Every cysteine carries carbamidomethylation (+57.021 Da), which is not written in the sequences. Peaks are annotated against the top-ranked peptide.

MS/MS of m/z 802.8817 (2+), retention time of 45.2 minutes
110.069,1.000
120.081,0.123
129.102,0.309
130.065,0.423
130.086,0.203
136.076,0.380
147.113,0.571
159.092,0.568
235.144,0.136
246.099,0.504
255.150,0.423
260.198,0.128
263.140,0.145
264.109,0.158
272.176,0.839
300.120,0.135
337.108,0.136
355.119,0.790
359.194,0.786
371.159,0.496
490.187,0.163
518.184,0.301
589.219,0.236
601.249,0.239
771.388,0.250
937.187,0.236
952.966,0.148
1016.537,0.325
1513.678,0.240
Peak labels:
355.119,b(3)
147.113,y(1)
159.092,immonium W
371.159,int PSAD
136.076,immonium Y
1016.537,y(9)
129.102,y(1)-H2O
518.184,b(4)
589.219,b(5)
130.086,y(1)-NH3
490.187,a(4)
337.108,b(3)-H2O
260.198,y(2)
What it could be:
1. GCHYAPSADWSLLK: probable, 90%
Modifications: only the fixed ones | Chemical formula: C72H105N19O21S | Monoisotopic mass: 1603.7453 Da | Mass error: +2.2 ppm | Stretches of unproven order: G1-H3, P6-L12

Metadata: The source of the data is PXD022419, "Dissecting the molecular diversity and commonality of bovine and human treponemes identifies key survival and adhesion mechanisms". The sample: organism: Treponema pedis; material: cell pellet. For digestion, trypsin was used. Data acquired on Q Exactive.